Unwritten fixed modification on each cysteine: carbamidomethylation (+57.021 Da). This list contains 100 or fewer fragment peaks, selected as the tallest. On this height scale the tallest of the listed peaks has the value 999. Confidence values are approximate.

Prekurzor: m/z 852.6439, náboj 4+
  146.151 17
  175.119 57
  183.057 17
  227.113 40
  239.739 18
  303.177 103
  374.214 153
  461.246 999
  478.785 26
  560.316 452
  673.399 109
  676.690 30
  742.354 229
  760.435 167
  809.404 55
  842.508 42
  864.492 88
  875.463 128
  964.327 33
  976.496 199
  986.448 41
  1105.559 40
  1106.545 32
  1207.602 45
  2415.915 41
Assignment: SRPPSFHPHAGGGSQENLDNDTETDSLVSAQR via the M+1 peak
Reliability: tentative, 55%
Also possible: SRPPSFHPHAGGGSQENLDN[Deamidated]DTETDSLVSAQR - doubtful, 30%
Peak annotations (first sequence): y1 (175.12); b2-17 (227.11); y2 (303.18); y3 (374.21); y4 (461.25); y5 (560.32); y6 (673.40); b15-17^2 (742.35); y7 (760.44); b7 (809.40); y8 (875.46); y9 (976.50); b19^2 (986.45); y10 (1105.56)

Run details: This one is from Homo sapiens. Fragmented using HCD.